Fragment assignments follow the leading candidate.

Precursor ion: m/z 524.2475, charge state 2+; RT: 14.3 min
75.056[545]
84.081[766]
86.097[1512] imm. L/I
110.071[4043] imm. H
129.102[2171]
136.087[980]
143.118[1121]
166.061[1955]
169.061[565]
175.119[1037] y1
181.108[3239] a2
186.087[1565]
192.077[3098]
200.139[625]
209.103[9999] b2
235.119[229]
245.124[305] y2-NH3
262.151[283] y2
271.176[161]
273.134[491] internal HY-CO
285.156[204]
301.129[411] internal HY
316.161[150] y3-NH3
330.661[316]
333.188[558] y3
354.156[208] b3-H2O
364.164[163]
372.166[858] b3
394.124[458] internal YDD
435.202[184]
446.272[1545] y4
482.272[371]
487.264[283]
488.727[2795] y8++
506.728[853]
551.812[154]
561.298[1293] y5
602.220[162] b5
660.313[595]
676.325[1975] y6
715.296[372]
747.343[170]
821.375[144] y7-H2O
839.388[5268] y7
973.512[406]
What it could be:
#1 AHYDDIASR: 0.99
Formula: C44H66N14O16; Calculated mass: 1046.4781 Da; Cleavages seen: 8 of 8; From protein: IF rod domain-containing protein (LOC102183211, A0A452F326); Protein positions: 280-288; Protein's organism: Capra hircus; Precursor neutral mass: 1046.480 Da

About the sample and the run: Species: Capra hircus. Sample details: material: rumen fluid. Peptides were generated by digestion with trypsin. Note that the instrument was Q Exactive HF.